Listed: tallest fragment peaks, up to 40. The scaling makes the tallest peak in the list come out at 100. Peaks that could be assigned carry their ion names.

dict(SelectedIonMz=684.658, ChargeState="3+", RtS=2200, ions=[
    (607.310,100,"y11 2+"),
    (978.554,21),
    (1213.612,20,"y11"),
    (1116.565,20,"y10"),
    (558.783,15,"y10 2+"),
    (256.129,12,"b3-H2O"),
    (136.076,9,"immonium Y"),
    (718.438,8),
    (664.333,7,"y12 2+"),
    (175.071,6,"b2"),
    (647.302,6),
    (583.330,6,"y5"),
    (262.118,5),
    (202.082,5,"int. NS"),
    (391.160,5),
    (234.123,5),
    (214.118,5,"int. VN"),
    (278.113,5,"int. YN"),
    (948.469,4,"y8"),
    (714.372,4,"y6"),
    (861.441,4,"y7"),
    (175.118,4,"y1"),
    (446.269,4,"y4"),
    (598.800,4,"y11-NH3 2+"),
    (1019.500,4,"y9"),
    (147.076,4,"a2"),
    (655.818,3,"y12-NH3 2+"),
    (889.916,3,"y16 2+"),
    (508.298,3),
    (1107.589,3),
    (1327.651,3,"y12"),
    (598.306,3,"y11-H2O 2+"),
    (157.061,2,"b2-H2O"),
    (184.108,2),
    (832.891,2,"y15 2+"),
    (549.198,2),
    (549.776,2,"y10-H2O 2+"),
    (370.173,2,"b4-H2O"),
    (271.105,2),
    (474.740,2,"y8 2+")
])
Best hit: SSVNSSYNPPASFMHSALR
Chance of being right: 99%
Modified residues: none
Molecular formula: C88H134N26O29S
Calculated monoisotopic mass: 2050.9531 Da
Cleavages seen: 13 of 18
Observed mass: 2050.952 Da

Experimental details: Sample details: run type: standard. Fragmentation method: HCD. These are synthetic peptides, not a digest.